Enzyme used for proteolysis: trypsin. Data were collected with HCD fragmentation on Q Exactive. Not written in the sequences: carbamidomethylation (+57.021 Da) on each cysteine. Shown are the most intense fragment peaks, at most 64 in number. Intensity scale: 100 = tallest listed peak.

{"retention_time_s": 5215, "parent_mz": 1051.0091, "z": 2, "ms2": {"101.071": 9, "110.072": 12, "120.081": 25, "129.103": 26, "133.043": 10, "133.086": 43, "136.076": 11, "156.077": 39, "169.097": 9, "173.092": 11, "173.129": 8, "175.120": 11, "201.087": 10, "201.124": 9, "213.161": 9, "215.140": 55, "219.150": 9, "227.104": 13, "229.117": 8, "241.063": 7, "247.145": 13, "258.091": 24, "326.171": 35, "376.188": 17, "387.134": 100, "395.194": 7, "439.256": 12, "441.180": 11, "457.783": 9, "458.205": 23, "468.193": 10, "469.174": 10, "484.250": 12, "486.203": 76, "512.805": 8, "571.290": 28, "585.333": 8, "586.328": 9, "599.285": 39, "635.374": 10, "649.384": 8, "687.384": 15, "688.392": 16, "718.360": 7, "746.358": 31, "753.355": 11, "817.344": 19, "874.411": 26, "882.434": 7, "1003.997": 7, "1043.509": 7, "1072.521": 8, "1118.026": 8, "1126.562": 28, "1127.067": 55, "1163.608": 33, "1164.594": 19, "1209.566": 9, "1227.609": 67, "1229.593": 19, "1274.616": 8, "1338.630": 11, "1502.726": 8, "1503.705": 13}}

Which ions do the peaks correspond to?
156.077 -> y1, 484.250 -> y5, 817.344 -> y8, 1043.509 -> y10, 1227.609 -> y12, 1502.726 -> y14, 258.091 -> b2, 387.134 -> b3, 486.203 -> b4, 599.285 -> b5, 746.358 -> b6, 874.411 -> b7, 753.355 -> y8-CH4SO, 1163.608 -> y12-CH4SO, 1338.630 -> y13-NH3, 468.193 -> b4-H2O, 133.043 -> a1, 458.205 -> a4, 571.290 -> a5, 718.360 -> a6, 173.092 -> internal EA-CO, 173.129 -> internal SL-CO, 201.087 -> internal EA, 201.124 -> internal SL, 213.161 -> internal VL, 227.104 -> internal PE, 229.117 -> internal EV, 326.171 -> internal PEV, 439.256 -> internal PEVL, 101.071 -> imm Q, 110.072 -> imm H, 120.081 -> imm F

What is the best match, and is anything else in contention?
- CPEVLFQPSLIGM(ox)EASGIH (confidence 99%)